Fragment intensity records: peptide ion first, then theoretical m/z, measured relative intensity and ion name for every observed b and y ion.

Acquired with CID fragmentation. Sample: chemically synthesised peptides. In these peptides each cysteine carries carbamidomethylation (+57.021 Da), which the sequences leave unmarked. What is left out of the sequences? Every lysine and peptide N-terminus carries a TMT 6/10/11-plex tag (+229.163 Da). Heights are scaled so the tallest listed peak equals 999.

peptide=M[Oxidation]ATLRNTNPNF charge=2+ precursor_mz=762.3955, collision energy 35
* 377.18 -> 500 y(3);
* 574.30 -> 250 y(10)(2+);
* 679.86 -> 999 b(10)(2+);
* 1147.59 -> 749 y(10)

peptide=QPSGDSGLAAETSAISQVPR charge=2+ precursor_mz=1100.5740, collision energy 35
* 358.23 -> 350 b(1);
* 455.28 -> 60 b(2);
* 499.30 -> 40 y(4);
* 542.31 -> 60 b(3);
* 586.33 -> 180 y(5);
* 699.41 -> 50 y(6);
* 700.38 -> 20 y(14)(2+);
* 714.36 -> 659 b(5);
* 743.90 -> 70 y(15)(2+);
* 770.45 -> 120 y(7);
* 801.39 -> 70 b(6);
* 829.92 -> 100 y(17)(2+);
* 857.48 -> 130 y(8);
* 858.42 -> 70 b(7);
* 873.44 -> 40 y(18)(2+);
* 921.96 -> 300 y(19)(2+);
* 958.53 -> 250 y(9);
* 971.50 -> 170 b(8);
* 1042.54 -> 220 b(9);
* 1087.57 -> 90 y(10);
* 1113.57 -> 80 b(10);
* 1158.61 -> 160 y(11);
* 1229.65 -> 190 y(12);
* 1242.62 -> 170 b(11);
* 1342.73 -> 30 y(13);
* 1343.66 -> 60 b(12);
* 1399.75 -> 80 y(14);
* 1430.70 -> 20 b(13);
* 1486.79 -> 949 y(15);
* 1501.73 -> 40 b(14);
* 1601.81 -> 70 y(16);
* 1614.82 -> 70 b(15);
* 1658.83 -> 90 y(17);
* 1745.87 -> 50 y(18);
* 1829.91 -> 40 b(17);
* 1842.92 -> 999 y(19);
* 1928.98 -> 50 b(18)

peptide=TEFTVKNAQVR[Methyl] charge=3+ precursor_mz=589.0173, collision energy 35
* 189.13 -> 200 y(1);
* 288.20 -> 30 y(2);
* 331.22 -> 110 b(1);
* 416.26 -> 60 y(3);
* 460.26 -> 290 b(2);
* 479.80 -> 140 y(6)(2+);
* 487.30 -> 90 y(4);
* 529.34 -> 120 y(7)(2+);
* 579.86 -> 80 y(8)(2+);
* 582.86 -> 100 b(6)(2+);
* 601.34 -> 120 y(5);
* 607.33 -> 130 b(3);
* 639.88 -> 420 b(7)(2+);
* 653.40 -> 390 y(9)(2+);
* 675.40 -> 260 b(8)(2+);
* 708.38 -> 170 b(4);
* 717.92 -> 240 y(10)(2+);
* 739.42 -> 999 b(9)(2+);
* 788.96 -> 649 b(10)(2+);
* 807.45 -> 140 b(5);
* 958.60 -> 40 y(6);
* 1057.67 -> 10 y(7);
* 1158.72 -> 10 y(8);
* 1278.75 -> 10 b(7)

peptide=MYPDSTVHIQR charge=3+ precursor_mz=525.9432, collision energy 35
* 175.12 -> 60 y(1);
* 277.16 -> 410 y(4)(2+);
* 303.18 -> 180 y(2);
* 326.70 -> 160 y(5)(2+);
* 361.21 -> 170 b(1);
* 377.22 -> 140 y(6)(2+);
* 416.26 -> 519 y(3);
* 420.74 -> 759 y(7)(2+);
* 478.25 -> 30 y(8)(2+);
* 553.32 -> 999 y(4);
* 580.78 -> 190 b(8)(2+);
* 608.31 -> 50 y(10)(2+);
* 621.33 -> 20 b(3);
* 637.33 -> 90 b(9)(2+);
* 652.39 -> 290 y(5);
* 701.36 -> 210 b(10)(2+);
* 736.35 -> 759 b(4);
* 753.44 -> 70 y(6);
* 823.39 -> 80 b(5);
* 840.47 -> 30 y(7);
* 924.43 -> 190 b(6);
* 955.50 -> 20 y(8);
* 1023.50 -> 190 b(7);
* 1052.55 -> 10 y(9)

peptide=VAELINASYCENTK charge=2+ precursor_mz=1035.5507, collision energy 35
* 329.24 -> 150 b(1);
* 376.28 -> 100 y(1);
* 400.28 -> 210 b(2);
* 477.32 -> 110 y(2);
* 529.32 -> 819 b(3);
* 591.37 -> 230 y(3);
* 642.40 -> 829 b(4);
* 720.41 -> 130 y(4);
* 755.49 -> 669 b(5);
* 869.53 -> 500 b(6);
* 871.44 -> 20 y(13)(2+);
* 880.44 -> 350 y(5);
* 940.57 -> 589 b(7);
* 1027.60 -> 50 b(8);
* 1043.50 -> 190 y(6);
* 1130.53 -> 709 y(7);
* 1190.66 -> 50 b(9);
* 1201.57 -> 430 y(8);
* 1315.61 -> 999 y(9);
* 1350.69 -> 70 b(10);
* 1428.70 -> 420 y(10);
* 1479.74 -> 110 b(11);
* 1541.78 -> 260 y(11);
* 1593.78 -> 60 b(12);
* 1670.83 -> 100 y(12);
* 1694.83 -> 60 b(13);
* 1741.86 -> 210 y(13)

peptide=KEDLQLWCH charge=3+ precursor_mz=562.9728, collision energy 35
* 316.11 -> 80 y(2);
* 358.74 -> 40 b(2)(2+);
* 416.25 -> 390 b(3)(2+);
* 472.79 -> 50 b(4)(2+);
* 502.19 -> 40 y(3);
* 536.82 -> 390 b(5)(2+);
* 593.37 -> 529 b(6)(2+);
* 615.27 -> 20 y(4);
* 686.41 -> 519 b(7)(2+);
* 716.47 -> 10 b(2);
* 766.42 -> 999 b(8)(2+);
* 831.50 -> 20 b(3);
* 856.41 -> 80 y(6);
* 1072.64 -> 10 b(5);
* 1185.72 -> 20 b(6)

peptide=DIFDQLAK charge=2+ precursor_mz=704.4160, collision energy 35
* 345.20 -> 350 b(1);
* 376.28 -> 490 y(1);
* 402.24 -> 60 y(5)(2+);
* 447.31 -> 230 y(2);
* 458.28 -> 210 b(2);
* 475.78 -> 20 y(6)(2+);
* 532.32 -> 30 y(7)(2+);
* 560.40 -> 180 y(3);
* 605.35 -> 240 b(3);
* 688.46 -> 849 y(4);
* 720.38 -> 999 b(4);
* 803.48 -> 220 y(5);
* 848.44 -> 180 b(5);
* 950.55 -> 260 y(6);
* 961.52 -> 180 b(6);
* 1032.56 -> 240 b(7);
* 1063.63 -> 140 y(7)

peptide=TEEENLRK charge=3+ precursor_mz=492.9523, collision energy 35
* 266.69 -> 16 y(2)(2+);
* 323.23 -> 97 y(3)(2+);
* 331.22 -> 64 b(1);
* 376.28 -> 709 y(1);
* 380.26 -> 999 y(4)(2+);
* 444.78 -> 951 y(5)(2+);
* 460.26 -> 354 b(2);
* 509.30 -> 532 y(6)(2+);
* 532.38 -> 32 y(2);
* 551.29 -> 242 b(7)(2+);
* 573.82 -> 129 y(7)(2+);
* 589.30 -> 628 b(3);
* 718.35 -> 467 b(4);
* 832.39 -> 193 b(5);
* 945.47 -> 48 b(6)

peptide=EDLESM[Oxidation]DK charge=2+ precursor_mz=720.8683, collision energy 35
* 376.28 -> 999 y(1);
* 474.24 -> 833 b(2);
* 587.32 -> 166 b(3);
* 967.50 -> 333 y(6);
* 1065.46 -> 500 b(7)

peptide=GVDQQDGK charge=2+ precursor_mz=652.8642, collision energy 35
* 287.19 -> 40 b(1);
* 376.28 -> 50 y(1);
* 386.26 -> 70 b(2);
* 402.72 -> 20 y(5)(2+);
* 433.30 -> 999 y(2);
* 501.29 -> 799 b(3);
* 548.32 -> 80 y(3);
* 629.35 -> 100 b(4);
* 676.38 -> 30 y(4);
* 757.40 -> 60 b(5);
* 804.44 -> 410 y(5);
* 872.43 -> 709 b(6);
* 919.47 -> 90 y(6);
* 929.45 -> 10 b(7);
* 1018.54 -> 20 y(7)

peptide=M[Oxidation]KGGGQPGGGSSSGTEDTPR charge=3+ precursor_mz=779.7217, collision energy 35
* 373.22 -> 500 y(3);
* 517.30 -> 375 b(6)(2+);
* 652.79 -> 624 y(14)(2+);
* 925.46 -> 125 b(16)(2+);
* 949.42 -> 125 y(9);
* 982.97 -> 999 b(17)(2+);
* 1033.59 -> 375 b(6);
* 1304.57 -> 375 y(14)

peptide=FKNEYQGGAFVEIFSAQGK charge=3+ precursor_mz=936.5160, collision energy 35
* 376.28 -> 60 y(1);
* 433.30 -> 190 y(2);
* 489.29 -> 40 b(4)(2+);
* 561.36 -> 210 y(3);
* 570.83 -> 20 b(5)(2+);
* 632.39 -> 200 y(4);
* 634.86 -> 60 b(6)(2+);
* 663.37 -> 30 b(7)(2+);
* 677.88 -> 30 y(10)(2+);
* 691.88 -> 90 b(8)(2+);
* 713.40 -> 30 y(11)(2+);
* 719.42 -> 320 y(5);
* 727.40 -> 210 b(9)(2+);
* 734.50 -> 20 b(2);
* 770.42 -> 30 y(13)(2+);
* 800.93 -> 300 b(10)(2+);
* 834.45 -> 20 y(14)(2+);
* 848.54 -> 40 b(3);
* 850.46 -> 450 b(11)(2+);
* 866.49 -> 420 y(6);
* 914.99 -> 999 b(12)(2+);
* 915.98 -> 120 y(15)(2+);
* 971.53 -> 689 b(13)(2+);
* 977.58 -> 20 b(4);
* 979.58 -> 130 y(7);
* 980.50 -> 50 y(16)(2+);
* 1037.53 -> 10 y(17)(2+);
* 1045.06 -> 280 b(14)(2+);
* 1088.58 -> 290 b(15)(2+);
* 1108.62 -> 210 y(8);
* 1124.10 -> 160 b(16)(2+);
* 1140.65 -> 10 b(5);
* 1188.13 -> 340 b(17)(2+);
* 1207.69 -> 100 y(9);
* 1216.15 -> 30 y(18)(2+);
* 1216.64 -> 80 b(18)(2+);
* 1268.70 -> 40 b(6);
* 1325.73 -> 90 b(7);
* 1354.76 -> 60 y(10);
* 1382.75 -> 20 b(8);
* 1453.78 -> 30 b(9);
* 1539.84 -> 20 y(13);
* 1600.85 -> 20 b(10);
* 1699.92 -> 30 b(11)